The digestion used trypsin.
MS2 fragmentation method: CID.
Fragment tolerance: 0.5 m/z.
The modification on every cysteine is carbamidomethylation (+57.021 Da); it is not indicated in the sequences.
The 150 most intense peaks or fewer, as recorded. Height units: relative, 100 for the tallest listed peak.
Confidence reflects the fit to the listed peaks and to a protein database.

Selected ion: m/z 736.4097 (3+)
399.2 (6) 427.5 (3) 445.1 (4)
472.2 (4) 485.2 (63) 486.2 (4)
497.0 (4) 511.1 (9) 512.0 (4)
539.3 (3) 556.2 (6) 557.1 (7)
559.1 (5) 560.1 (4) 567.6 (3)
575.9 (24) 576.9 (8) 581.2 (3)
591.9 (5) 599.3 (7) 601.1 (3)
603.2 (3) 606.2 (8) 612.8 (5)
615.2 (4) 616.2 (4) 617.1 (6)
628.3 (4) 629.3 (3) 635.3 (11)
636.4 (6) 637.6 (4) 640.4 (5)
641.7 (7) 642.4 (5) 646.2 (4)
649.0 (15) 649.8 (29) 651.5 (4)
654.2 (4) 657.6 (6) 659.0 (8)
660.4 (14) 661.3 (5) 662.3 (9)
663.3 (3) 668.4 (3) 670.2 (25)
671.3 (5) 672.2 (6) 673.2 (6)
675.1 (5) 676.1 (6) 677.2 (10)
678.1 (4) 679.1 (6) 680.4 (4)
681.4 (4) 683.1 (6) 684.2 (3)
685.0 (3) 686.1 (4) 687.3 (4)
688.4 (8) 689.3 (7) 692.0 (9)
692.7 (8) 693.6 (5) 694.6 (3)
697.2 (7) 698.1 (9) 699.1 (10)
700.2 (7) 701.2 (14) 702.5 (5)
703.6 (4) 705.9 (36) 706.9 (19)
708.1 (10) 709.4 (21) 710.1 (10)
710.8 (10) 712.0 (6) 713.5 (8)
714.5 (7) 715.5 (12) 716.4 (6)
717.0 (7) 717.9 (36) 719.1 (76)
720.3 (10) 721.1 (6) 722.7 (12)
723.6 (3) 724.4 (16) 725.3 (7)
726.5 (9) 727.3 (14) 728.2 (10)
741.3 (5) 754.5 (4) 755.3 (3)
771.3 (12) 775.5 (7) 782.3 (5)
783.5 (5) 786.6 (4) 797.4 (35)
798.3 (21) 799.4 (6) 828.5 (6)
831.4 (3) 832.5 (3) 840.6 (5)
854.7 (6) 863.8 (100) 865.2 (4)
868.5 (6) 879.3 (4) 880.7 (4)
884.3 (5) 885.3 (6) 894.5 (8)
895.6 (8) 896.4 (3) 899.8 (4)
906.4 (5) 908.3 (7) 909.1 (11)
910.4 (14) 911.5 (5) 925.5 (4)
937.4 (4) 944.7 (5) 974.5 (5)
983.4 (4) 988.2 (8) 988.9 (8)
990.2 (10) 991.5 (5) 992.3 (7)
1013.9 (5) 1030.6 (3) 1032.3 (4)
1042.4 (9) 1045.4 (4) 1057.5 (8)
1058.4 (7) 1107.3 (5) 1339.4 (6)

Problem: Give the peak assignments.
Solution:
797.4: y7
910.4: y8
662.3: y11 2+
727.3: y12 2+
485.2: y12 3+
606.2: y15 3+
990.2: y16 2+
642.4: b5
575.9: b9 2+
649.8: b10 2+
705.9: b11 2+
717.9: y12-H2O 2+
511.1: b4-H2O or b8 2+
798.3: y7 M+1
911.5: y8 M+1

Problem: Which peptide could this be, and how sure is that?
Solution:
1. DLYHLLEHEFLPLDLVLK [0.99]

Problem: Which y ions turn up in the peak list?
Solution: y7, y8, y11, y12, y15 and y16.